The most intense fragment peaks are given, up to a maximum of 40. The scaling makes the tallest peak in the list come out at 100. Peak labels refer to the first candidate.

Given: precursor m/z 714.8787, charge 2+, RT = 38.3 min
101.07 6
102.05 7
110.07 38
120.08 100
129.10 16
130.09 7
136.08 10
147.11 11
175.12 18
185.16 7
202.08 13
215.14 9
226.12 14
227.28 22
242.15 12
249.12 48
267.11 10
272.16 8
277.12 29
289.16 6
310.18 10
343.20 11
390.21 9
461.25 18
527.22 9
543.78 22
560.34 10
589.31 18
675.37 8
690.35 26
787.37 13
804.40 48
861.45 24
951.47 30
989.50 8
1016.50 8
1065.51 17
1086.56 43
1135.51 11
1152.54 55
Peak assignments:
- a2, 101.07
- y1-H2O, 129.10
- y1-NH3, 130.09
- y1, 147.11
- b3, 242.15
- int(GIT), 272.16
- b4, 343.20
- int(PQWD), 527.22
- y9++, 543.78
- y5, 560.34
- y6, 675.37
- y7, 861.45
- y8, 989.50
- y9, 1086.56
Top candidate: AGITPQWDLQTAK [confident, 99%]
Modified residues: none; Calculated monoisotopic mass: 1427.7409 Da; Precursor mass error: +1.4 ppm; Explained intensity: 25%; Backbone bonds with an ion: 7 of 12; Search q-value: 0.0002; Order not fixed by the main ion series: A1-I3, L9-A12

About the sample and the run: The enzyme used for digestion was trypsin. The peptide ions were fragmented by HCD.